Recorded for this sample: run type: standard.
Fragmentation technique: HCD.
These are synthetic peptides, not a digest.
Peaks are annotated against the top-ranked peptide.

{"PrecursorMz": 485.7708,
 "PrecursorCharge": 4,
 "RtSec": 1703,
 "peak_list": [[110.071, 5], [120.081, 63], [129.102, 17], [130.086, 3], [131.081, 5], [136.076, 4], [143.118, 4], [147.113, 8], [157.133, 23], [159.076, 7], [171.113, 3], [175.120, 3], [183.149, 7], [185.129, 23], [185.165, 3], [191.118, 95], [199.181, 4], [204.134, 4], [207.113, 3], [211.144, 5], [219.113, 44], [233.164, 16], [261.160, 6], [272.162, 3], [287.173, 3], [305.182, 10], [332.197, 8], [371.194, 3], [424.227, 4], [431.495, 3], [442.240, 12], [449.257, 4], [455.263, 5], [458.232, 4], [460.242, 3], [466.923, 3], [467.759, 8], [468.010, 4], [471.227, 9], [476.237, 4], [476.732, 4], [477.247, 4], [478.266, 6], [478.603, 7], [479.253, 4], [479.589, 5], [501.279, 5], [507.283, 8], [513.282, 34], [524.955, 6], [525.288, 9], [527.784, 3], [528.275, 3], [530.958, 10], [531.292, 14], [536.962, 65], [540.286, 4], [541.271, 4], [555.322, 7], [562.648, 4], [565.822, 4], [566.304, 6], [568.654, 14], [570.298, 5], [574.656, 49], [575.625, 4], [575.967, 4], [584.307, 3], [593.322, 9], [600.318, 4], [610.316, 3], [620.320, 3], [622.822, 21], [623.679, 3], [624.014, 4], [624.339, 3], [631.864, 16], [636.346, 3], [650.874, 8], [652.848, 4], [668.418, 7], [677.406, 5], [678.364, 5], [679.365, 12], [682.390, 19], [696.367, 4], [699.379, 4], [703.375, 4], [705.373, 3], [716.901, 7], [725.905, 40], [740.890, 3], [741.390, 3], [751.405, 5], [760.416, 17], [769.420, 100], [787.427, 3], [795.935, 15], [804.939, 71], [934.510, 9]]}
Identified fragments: 147.113 = y1 +K, 204.134 = y2 +G, 305.182 = y3 +T, 442.240 = y4 +H, 555.322 = y5 +I, 934.510 = y8 +HEI, 467.759 = y8^2, 631.864 = y11^2 +LSK, 682.390 = y12^2 +T, 455.263 = y12^3, 725.905 = y13^2 +S, 769.420 = y14^2 +S, 513.282 = y14^3, 804.939 = y15^2 +A, 536.962 = y15^3, 574.656 = y16^3 +I, 623.679 = y17^3 +F, 468.010 = y17^4, 219.113 = b2 +AF, 332.197 = b3 +I, 129.102 = y1-18, 130.086 = y1-17, 287.173 = y3-18, 424.227 = y4-18, 716.901 = y13-18^2, 760.416 = y14-18^2, 795.935 = y15-18^2, 191.118 = a2, 131.081 = int. AS-28, 157.133 = int. IA-28, 159.076 = int. AS, 185.129 = int. IA, 233.164 = int. FI-28, 261.160 = int. FI, 272.162 = int. IAS, 110.071 = Imm-H, 120.081 = Imm-F, 624.014 = y17^3 13C
Plausible peptides:
* AFIASSTLSKHEIIHTGK, 0.99
Theoretical neutral mass: 1939.0527 Da
Backbone bonds with an ion: 13 of 17
Observed mass: 1939.054 Da
Residues whose order the peaks leave open: L8-K10, H11-I13